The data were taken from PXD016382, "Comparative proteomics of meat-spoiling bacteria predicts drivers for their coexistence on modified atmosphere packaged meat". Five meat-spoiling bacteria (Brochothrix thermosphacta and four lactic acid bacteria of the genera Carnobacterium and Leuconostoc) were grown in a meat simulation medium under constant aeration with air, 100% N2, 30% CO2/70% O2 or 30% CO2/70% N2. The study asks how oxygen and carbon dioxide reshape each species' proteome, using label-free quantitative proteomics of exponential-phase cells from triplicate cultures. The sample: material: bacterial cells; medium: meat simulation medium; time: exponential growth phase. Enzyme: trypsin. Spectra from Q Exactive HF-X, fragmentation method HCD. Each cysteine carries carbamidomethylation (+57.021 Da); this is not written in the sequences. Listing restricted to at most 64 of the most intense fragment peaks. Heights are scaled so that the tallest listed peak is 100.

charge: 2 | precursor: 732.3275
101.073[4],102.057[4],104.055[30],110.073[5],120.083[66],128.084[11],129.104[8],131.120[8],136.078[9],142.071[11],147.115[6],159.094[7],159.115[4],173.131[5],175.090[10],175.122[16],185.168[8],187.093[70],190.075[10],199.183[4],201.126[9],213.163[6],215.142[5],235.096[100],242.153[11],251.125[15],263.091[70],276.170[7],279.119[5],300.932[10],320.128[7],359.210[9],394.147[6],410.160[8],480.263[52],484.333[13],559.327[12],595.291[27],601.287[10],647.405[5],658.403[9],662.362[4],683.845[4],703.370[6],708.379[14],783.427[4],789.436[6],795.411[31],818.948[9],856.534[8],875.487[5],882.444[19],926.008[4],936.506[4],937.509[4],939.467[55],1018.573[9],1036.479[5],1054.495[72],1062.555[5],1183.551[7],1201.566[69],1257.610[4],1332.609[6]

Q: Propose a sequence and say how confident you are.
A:
  MMFDGSSIDGFTR - almost certain

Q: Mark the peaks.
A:
mz,ion
104.055,imm. M
120.083,imm. F
173.131,SI-CO internal
175.122,y1
201.126,SI internal
235.096,a2
251.125,MF-CO internal
263.091,b2
276.170,y2
279.119,MF internal
320.128,FDG internal
394.147,MFD internal
410.160,b3
480.263,y4
595.291,y5
601.287,y11++
708.379,y6
795.411,y7
882.444,y8
939.467,y9
1036.479,y10-H2O
1054.495,y10
1183.551,y11-H2O
1201.566,y11
1332.609,y12

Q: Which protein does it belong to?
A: Glutamine synthetase (glnA, A0A1D2LWE1, Brochothrix thermosphacta), residues 49 to 61.